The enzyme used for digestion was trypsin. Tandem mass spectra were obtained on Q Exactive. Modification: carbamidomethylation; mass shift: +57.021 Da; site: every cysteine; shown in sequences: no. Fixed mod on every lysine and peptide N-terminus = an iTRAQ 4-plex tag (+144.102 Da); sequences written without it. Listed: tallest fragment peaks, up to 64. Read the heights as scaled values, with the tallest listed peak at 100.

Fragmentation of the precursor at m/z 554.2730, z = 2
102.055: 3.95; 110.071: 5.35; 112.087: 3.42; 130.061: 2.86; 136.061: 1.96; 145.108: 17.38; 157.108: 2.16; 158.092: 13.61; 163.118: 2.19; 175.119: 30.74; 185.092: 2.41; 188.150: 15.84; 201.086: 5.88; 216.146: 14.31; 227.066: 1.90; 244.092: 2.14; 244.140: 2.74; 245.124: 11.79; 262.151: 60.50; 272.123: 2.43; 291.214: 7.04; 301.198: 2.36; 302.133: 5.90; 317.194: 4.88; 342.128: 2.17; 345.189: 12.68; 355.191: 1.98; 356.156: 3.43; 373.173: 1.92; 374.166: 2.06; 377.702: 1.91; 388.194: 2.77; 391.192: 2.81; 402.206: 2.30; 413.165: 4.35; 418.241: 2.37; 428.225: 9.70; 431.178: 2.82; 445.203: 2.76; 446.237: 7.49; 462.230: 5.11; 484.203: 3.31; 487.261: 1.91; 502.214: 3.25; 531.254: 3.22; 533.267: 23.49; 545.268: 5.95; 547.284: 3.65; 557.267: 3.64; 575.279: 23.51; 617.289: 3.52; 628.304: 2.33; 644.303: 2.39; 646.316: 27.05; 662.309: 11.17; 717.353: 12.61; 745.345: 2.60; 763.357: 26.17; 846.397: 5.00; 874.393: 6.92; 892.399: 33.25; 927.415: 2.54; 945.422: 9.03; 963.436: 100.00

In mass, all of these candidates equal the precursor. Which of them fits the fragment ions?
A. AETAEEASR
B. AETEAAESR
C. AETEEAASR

Answer: B

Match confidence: very strong, 99%
Identified fragments: imm. E 102.055; imm. R-NH3 112.087; whole tag 145.108; y1-H2O 157.108; y1-NH3 158.092; y1 175.119; a1 188.150; internal EA 201.086; b1 216.146; y2-H2O 244.140; y2-NH3 245.124; y2 262.151; internal EAA 272.123; internal TEA 302.133; a2 317.194; b2 345.189; y7-H2O^2 373.173; y3-NH3 374.166; y3 391.192; a3 418.241; b3-H2O 428.225; internal ETEA 431.178; y4-NH3 445.203; b3 446.237; y4 462.230; y5 533.267; precursor-H2O^2 545.268; a4 547.284; b4-H2O 557.267; b4 575.279; b5-H2O 628.304; y6-H2O 644.303; b5 646.316; y6 662.309; b6 717.353; y7-H2O 745.345; y7 763.357; b7 846.397; y8-H2O 874.393; y8 892.399